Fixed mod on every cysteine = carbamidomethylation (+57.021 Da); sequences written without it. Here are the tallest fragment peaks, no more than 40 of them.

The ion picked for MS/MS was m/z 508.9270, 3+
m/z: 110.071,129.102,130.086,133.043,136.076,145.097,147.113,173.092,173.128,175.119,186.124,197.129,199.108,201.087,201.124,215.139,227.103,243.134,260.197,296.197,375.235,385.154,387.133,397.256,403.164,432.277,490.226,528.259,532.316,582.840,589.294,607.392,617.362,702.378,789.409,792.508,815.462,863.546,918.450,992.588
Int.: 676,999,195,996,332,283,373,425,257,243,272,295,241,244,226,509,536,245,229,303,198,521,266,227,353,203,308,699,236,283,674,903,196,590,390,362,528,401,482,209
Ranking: {"DGVVVHEGDLESLR": "good, 90%"}
Formula: C64H105N19O24
Theoretical neutral mass: 1523.7580 Da
Error: +0.8 ppm
Source protein: Translation initiation factor IF-2 (infB, A0A857DH42)
Position in protein: 990-1003
Organism: Dehalobacter restrictus
Measured neutral mass: 1523.759 Da
What each peak is: 175.119 [y1] | 375.235 [y3] | 617.362 [y5] | 789.409 [y7] | 918.450 [y8] | 528.259 [y9(2+)] | 110.071 [H immonium]
Another precursor seems to contribute: VTLLVEEGR, charge 2, m/z 508.29; its peaks: 201.124 [b2] | 490.226 [y4] | 589.294 [y5] | 702.378 [y6] | 815.462 [y7]

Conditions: Sampled organism(s): Dehalobacter restrictus. Sonication lysis, ultracentrifugation into soluble and membrane fractions, RapiGest, reduction/alkylation, Trypsin/LysC digestion, C18 stage tip; nanoLC C18 150 min gradient on Orbitrap Exploris 480, DDA top10 HCD. The digestion used trypsin. Peptides were fragmented with HCD and the spectra were recorded on Orbitrap Exploris 480.